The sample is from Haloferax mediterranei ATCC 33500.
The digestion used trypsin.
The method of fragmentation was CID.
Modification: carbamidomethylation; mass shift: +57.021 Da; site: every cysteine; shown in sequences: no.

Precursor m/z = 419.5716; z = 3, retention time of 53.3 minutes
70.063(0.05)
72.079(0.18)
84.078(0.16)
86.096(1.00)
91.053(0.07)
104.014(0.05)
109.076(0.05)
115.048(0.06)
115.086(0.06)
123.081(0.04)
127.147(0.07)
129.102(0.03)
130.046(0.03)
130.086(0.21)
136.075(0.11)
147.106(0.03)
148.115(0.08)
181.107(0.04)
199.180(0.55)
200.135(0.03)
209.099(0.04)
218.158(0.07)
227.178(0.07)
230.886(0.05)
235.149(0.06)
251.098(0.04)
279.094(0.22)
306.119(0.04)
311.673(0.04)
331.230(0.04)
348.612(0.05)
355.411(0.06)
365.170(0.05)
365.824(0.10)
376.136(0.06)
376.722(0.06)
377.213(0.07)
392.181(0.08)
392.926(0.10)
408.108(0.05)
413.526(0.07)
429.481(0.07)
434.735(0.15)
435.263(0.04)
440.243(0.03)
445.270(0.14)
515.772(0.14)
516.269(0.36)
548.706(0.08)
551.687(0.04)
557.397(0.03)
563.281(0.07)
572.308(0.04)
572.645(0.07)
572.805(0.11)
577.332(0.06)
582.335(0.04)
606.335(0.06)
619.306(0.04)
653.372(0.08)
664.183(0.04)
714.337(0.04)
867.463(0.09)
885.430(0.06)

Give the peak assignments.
{"331.23": "y3", "445.27": "y4", "582.34": "y5", "653.37": "y6", "376.72": "y7^2", "867.46": "y8", "515.77": "y9^2", "572.31": "y10^2", "227.18": "b2", "129.10": "y1-H2O", "130.09": "y1-NH3", "199.18": "a2", "279.09": "YD internal", "392.18": "LYD internal", "72.08": "imm. V", "86.10": "imm. L/I", "136.08": "imm. Y"}

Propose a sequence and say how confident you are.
{"LLYDVAHNIAK": "confident"}

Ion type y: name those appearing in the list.
y3, y4, y5, y6, y7, y8, y9 and y10.

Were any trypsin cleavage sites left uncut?
Missed sites: 0.

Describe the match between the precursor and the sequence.
The calculated value is m/z 419.5714, and the resulting error is +0.4 ppm.

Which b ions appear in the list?
b2.